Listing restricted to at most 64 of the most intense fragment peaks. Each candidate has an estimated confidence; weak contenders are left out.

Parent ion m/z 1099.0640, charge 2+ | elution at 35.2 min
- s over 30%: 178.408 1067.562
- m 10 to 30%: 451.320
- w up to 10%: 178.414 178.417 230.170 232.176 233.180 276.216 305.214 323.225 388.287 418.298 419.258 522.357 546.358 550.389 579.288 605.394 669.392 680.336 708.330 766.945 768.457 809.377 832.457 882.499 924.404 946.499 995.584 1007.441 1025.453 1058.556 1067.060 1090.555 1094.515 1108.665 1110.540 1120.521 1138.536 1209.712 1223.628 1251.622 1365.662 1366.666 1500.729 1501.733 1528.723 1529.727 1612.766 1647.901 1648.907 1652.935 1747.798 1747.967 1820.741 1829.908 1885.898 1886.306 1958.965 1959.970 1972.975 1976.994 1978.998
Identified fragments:
451.32	y1 +K[+304.2071]
522.36	y2 +A
669.39	y3 +M[+15.9949]
832.46	y4 +Y
946.50	y5 +N
419.26	b1 +[+304.2071]-N
579.29	b2 +C[+57.0215]
708.33	b3 +E
809.38	b4 +T
924.40	b5 +D
1025.45	b6 +T
1138.54	b7 +L
1251.62	b8 +I
1365.66	b9 +N
1528.72	b10 +Y
605.39	y3-CH4SO
768.46	y4-CH4SO
882.50	y5-CH4SO
995.58	y6-CH4SO
1108.67	y7-CH4SO
1209.71	y8-CH4SO
1007.44	b6-H2O
1120.52	b7-H2O
680.34	a3
1110.54	a7
1223.63	a8
1500.73	a10
1067.06	parent-CH4SO(2+)
1090.56	parent-NH3(2+)
305.21	intact tag
1366.67	b9 13C
1501.73	a10 13C
Sequences that fit:
#1 [+304.2071]-NC[+57.0215]ETDTLINYM[+15.9949]AK[+304.2071]: high
Mods: a TMTpro tag on the N-terminus, carbamidomethylation on C2, oxidation on M11 and a TMTpro tag on K13 | Elemental formula: C81[13C]14H155N19[15N]4O31S2 | Calculated monoisotopic mass: 2196.1052 Da | Precursor mass error: +3.8 ppm | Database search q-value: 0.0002 | Protein: Protein transport protein Sec24C (SEC24C, P53992) | Residues: 841-853 | Protein's organism: Homo sapiens | Observed mass: 2196.113 Da

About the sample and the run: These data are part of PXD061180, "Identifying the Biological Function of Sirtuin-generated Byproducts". The sample was taken from Homo sapiens. Experimental condition: strain: HCT116; material: cell lysate; extract: soluble fraction after 48-58 °C heat gradient; multiplexed treatments: water control, O-acetyl-ADP-ribose, ADP-ribose, nicotinamide, NAD, AMP (1 mM each). Proteins were digested with trypsin. Fragmentation: HCD; instrument: Orbitrap Fusion Lumos.